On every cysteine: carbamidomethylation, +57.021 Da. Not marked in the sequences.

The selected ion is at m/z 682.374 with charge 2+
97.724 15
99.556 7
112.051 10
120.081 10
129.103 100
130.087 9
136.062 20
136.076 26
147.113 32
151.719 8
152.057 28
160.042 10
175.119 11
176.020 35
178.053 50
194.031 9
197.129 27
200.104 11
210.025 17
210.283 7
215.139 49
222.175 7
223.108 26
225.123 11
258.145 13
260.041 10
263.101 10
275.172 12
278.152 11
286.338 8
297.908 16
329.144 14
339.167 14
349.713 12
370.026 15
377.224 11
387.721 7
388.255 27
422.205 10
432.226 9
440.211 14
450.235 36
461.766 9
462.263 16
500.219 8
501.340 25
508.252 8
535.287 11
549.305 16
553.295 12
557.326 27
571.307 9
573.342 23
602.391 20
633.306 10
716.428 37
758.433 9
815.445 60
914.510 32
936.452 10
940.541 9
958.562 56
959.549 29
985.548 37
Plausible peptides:
#1 SYKAVGGGAPVVMK - 0.99
Modified residues: none; Chemical formula: C61H102N16O17S; Theoretical neutral mass: 1362.7330 Da; Taxon: Staphylococcus aureus; Measured neutral mass: 1362.733 Da; Stretches of unproven order: S1-Y2, G7-A9, P10-V11
Ions assigned:
  129.103 y(1)-H2O
  130.087 y(1)-NH3
  136.076 immonium Y
  147.113 y(1)
  223.108 a(2)
  278.152 y(2)
  377.224 y(3)
  432.226 b(4)-H2O
  450.235 b(4)
  535.287 b(12)-NH3++
  549.305 b(5)
  557.326 y(12)++
  573.342 y(5)
  758.433 y(8)
  815.445 y(9)
  914.510 y(10)
  985.548 y(11)

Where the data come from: The sample was taken from Staphylococcus aureus. Cleaved with trypsin.